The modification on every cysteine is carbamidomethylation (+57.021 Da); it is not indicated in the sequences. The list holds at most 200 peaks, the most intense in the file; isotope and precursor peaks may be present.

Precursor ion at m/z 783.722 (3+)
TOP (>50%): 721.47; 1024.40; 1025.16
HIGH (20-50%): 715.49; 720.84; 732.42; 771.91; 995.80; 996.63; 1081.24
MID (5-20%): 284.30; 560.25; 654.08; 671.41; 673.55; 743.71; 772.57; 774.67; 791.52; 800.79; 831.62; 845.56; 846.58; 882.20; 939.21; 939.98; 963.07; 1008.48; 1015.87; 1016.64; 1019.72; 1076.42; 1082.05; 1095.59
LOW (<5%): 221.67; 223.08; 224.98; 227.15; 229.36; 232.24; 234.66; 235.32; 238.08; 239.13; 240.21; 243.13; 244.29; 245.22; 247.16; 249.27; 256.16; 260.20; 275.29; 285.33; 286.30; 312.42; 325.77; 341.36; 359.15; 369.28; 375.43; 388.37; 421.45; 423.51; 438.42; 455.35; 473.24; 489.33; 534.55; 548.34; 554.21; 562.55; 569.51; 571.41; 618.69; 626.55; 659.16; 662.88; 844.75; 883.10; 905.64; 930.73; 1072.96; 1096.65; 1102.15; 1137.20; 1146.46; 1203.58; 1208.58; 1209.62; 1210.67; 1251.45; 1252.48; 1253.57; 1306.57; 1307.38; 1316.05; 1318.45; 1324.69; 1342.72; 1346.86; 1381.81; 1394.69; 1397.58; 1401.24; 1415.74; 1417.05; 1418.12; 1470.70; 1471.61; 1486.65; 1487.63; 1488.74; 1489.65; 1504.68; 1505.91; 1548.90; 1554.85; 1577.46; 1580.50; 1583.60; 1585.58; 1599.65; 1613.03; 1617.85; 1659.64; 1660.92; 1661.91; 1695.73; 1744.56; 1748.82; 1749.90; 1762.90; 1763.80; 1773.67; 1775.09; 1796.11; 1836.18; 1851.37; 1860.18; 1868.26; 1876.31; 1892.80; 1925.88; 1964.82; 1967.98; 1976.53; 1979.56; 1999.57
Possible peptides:
#1 STIGNNTNMAHLSYIGDATLGAK (0.99)
Modifications: none
Explained intensity: 54%
Cleavages seen: 15 of 22
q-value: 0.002
Protein: Bifunctional protein GlmU (glmU, B1XLT6)
Position in protein: 349-371
Assignments:
| m/z | ion |
|---|---|
| 284.30 | b3-H2O |
| 560.25 | y6 |
| 562.55 | b11-H2O(2+) |
| 571.41 | b11(2+) |
| 618.69 | b12-H2O(2+) |
| 626.55 | y18(3+) |
| 673.55 | y13(2+) |
| 721.47 | y21(3+) |
| 732.42 | y8 |
| 743.71 | b14-H2O(2+) |
| 774.67 | y15(2+) |
| 800.79 | b15-H2O(2+) or b15-NH3(2+) |
| 831.62 | y16(2+) |
| 845.56 | y9 |
| 846.58 | y9 isotope |
| 882.20 | y17(2+) |
| 939.21 | y18(2+) |
| 995.80 | y19(2+) |
| 1008.48 | y10 |
| 1015.87 | y20-H2O(2+) or y20-NH3(2+) |
| 1024.40 | y20(2+) |
| 1081.24 | y21(2+) |
| 1095.59 | y11 |
| 1096.65 | y11 isotope |
| 1102.15 | b22(2+) |

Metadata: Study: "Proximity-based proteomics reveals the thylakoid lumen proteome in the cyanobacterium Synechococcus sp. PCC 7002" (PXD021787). Organisms in this study: Synechococcus sp. and Picosynechococcus sp. PCC 7002. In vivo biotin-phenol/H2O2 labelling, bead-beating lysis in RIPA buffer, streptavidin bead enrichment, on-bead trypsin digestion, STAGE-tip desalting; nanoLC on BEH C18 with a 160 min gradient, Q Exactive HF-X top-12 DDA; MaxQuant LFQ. The sample: strain: PCC 7002; material: cells; medium: A+ medium, 37 °C, continuous light; treatment: biotin-phenol 2.5 mM 30 min then H2O2 10 mM 1 min (APEX2 labelling); extract: streptavidin enrichment of biotinylated proteins, on-bead trypsin digest. Digestion was done with trypsin. Acquisition instrument: Q Exactive HF-X. Fragment masses are of low resolution, good to about 0.5 m/z.